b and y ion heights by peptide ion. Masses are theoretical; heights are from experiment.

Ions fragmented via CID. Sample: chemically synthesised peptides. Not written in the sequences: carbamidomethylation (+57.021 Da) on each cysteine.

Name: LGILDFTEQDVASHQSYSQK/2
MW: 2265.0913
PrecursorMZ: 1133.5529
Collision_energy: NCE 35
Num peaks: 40
362.20 15 y3
512.31 10 b5
525.27 11 y4
567.78 5 y10(2+)
612.30 38 y5
625.29 7 y11(2+)
659.38 10 b6
689.32 3 y12(2+)
740.36 31 y6
753.84 3 y13(2+)
760.42 8 b7
763.88 5 b14(2+)
804.37 8 y14(2+)
827.91 7 b15(2+)
871.42 21 b16(2+)
877.42 92 y7
889.47 23 b8
935.42 38 y16(2+)
952.95 3 b17(2+)
964.45 100 y8
991.96 20 y17(2+)
1017.53 23 b9
1035.49 93 y9
1048.50 18 y18(2+)
1060.50 21 b19(2+)
1077.01 20 y19(2+)
1231.62 21 b11
1249.58 56 y11
1302.66 16 b12
1377.64 30 y12
1389.69 8 b13
1506.68 33 y13
1526.75 23 b14
1607.73 41 y14
1654.81 20 b15
1741.84 8 b16
1754.80 21 y15
1869.82 10 y16
1904.90 18 b17
1991.93 5 b18

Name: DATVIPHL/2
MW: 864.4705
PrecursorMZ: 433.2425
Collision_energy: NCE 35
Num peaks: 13
187.07 28 b2
269.16 7 y2
288.12 50 b3
289.69 1 y5(2+)
340.21 51 y6(2+)
366.21 35 y3
367.70 15 b7(2+)
375.73 2 y7(2+)
387.19 45 b4
479.30 100 y4
500.27 25 b5
578.37 75 y5
679.41 72 y6

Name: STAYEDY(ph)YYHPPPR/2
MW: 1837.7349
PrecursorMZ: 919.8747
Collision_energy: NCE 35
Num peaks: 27
272.17 2 y2
369.22 11 y3
423.19 1 b4
465.24 3 y7(2+)
466.28 100 y4
552.23 2 b5
586.75 2 y8(2+)
603.34 18 y5
644.26 4 y9(2+)
667.26 7 b6
708.78 5 y10(2+)
766.40 21 y6
784.29 2 b12(2+)
790.32 16 y11(2+)
825.83 21 y12(2+)
876.36 14 y13(2+)
929.46 1 y7
1073.35 6 b8
1172.49 26 y8
1236.41 4 b9
1287.52 19 y9
1373.47 71 b10
1416.56 7 y10
1470.52 8 b11
1567.58 2 b12
1579.63 1 y11
1650.66 2 y12

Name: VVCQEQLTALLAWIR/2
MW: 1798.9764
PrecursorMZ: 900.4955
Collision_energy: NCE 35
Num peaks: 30
288.20 3 y2
359.17 5 b3
472.29 7 y8(2+)
474.28 26 y3
487.23 4 b4
528.83 6 y9(2+)
545.32 46 y4
616.28 5 b5
657.38 2 y11(2+)
658.40 33 y5
721.41 2 y12(2+)
744.33 5 b6
771.49 75 y6
801.43 37 y13(2+)
842.52 58 y7
850.96 10 y14(2+)
857.42 25 b7
943.57 100 y8
958.47 23 b8
1029.50 19 b9
1056.66 9 y9
1142.59 96 b10
1184.71 10 y10
1255.67 78 b11
1313.76 19 y11
1326.71 20 b12
1441.82 7 y12
1512.79 7 b13
1601.85 17 y13
1625.87 3 b14

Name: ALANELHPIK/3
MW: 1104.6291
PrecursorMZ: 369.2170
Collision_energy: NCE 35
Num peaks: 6
185.13 10 b2
304.20 2 y5(2+)
357.25 1 y3
425.74 5 y7(2+)
461.26 100 y8(2+)
517.80 7 y9(2+)

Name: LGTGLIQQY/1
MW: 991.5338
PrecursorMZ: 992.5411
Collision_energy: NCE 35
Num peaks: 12
310.14 6 y2
329.18 2 b4
438.20 23 y3
442.27 12 b5
551.28 14 y4
555.35 19 b6
664.37 6 y5
683.41 37 b7
721.39 7 y6
811.47 100 b8
822.44 18 y7
879.46 6 y8

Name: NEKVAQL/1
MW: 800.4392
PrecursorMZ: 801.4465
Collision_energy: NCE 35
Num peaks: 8
244.09 3 b2
372.19 21 b3
430.27 2 y4
471.26 87 b4
542.29 66 b5
558.36 25 y5
670.35 100 b6
687.40 13 y6

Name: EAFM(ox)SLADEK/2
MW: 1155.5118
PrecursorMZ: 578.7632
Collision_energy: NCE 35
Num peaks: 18
201.09 3 b2
276.16 36 y2
331.67 2 y6(2+)
348.16 2 b3
391.18 54 y3
405.19 12 y7(2+)
462.22 78 y4
478.72 92 y8(2+)
495.19 9 b4
514.24 7 y9(2+)
662.34 100 y6
695.31 6 b6
766.34 6 b7
809.37 28 y7
881.37 10 b8
956.44 14 y8
1010.41 7 b9
1027.48 1 y9

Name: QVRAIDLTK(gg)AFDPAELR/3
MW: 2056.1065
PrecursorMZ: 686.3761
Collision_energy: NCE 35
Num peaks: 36
228.13 1 b2
244.65 2 y4(2+)
284.68 1 b5(2+)
288.20 12 y2
293.17 1 y5(2+)
342.20 2 b6(2+)
384.24 4 b3
398.74 3 b7(2+)
417.25 3 y3
424.22 1 y7(2+)
449.26 1 b8(2+)
455.27 2 b4
488.28 4 y4
568.36 14 b5
570.33 16 b9(2+)
580.81 17 y9(2+)
585.34 100 y5
605.85 23 b10(2+)
631.33 12 y10(2+)
679.38 2 b11(2+)
700.36 27 y6
736.90 24 b12(2+)
745.39 3 y12(2+)
785.42 3 b13(2+)
796.47 25 b7
801.93 3 y13(2+)
820.94 3 b14(2+)
837.45 1 y14(2+)
847.43 53 y7
885.46 16 b15(2+)
897.52 31 b8
915.50 5 y15(2+)
918.47 49 y8
942.00 2 b16(2+)
965.03 2 y16(2+)
1160.61 3 y9

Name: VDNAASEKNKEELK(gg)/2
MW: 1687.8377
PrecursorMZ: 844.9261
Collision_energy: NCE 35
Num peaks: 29
261.16 25 y1
329.15 4 b3
374.24 22 y2
400.18 5 b4
471.22 5 b5
501.78 1 y7(2+)
503.28 5 y3
558.25 2 b6
632.32 5 y4
645.34 5 y10(2+)
658.31 3 b12(2+)
680.86 14 y11(2+)
687.29 4 b7
714.85 13 b13(2+)
737.88 100 y12(2+)
760.42 11 y5
795.39 9 y13(2+)
815.39 5 b8
874.46 20 y6
929.43 7 b9
1002.56 29 y7
1057.53 13 b10
1131.60 12 y8
1186.57 13 b11
1218.63 30 y9
1289.67 16 y10
1315.61 26 b12
1360.71 2 y11
1428.70 49 b13